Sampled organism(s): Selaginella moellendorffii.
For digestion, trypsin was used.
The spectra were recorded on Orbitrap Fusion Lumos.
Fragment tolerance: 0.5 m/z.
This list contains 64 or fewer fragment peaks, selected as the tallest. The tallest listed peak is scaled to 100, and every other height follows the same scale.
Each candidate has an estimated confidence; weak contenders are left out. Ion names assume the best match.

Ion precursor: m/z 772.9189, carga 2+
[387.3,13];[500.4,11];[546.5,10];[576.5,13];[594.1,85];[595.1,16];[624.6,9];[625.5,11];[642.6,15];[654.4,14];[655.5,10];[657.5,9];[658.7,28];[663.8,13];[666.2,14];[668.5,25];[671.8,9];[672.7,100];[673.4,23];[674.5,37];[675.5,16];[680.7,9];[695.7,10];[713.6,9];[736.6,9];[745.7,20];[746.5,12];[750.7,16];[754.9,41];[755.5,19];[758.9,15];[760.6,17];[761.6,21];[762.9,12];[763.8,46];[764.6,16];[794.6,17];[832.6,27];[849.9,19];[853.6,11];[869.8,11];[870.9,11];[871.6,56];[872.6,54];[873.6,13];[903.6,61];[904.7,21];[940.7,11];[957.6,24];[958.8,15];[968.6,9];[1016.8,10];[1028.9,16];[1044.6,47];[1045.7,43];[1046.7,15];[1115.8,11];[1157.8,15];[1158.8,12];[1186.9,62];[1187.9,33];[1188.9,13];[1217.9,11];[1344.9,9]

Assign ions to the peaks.
mz,ion
546.5,y4+
674.5,y6+ +GA
745.7,y7+ +A
832.6,y8+ +S
903.6,y9+ +A
1016.8,y10+ +I
1217.9,y12+ +SN
666.2,y13++ +L
642.6,b6+
713.6,b7+ +A
871.6,b9+ +SA
657.5,y6-NH3+
624.6,b6-H2O+
625.5,b6-NH3+
695.7,b7-H2O+
853.6,b9-H2O+
763.8,precursor-H2O++
675.5,y6+ isotope
904.7,y9+ isotope

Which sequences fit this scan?
#1 TILSNIASAGAEIER - 99%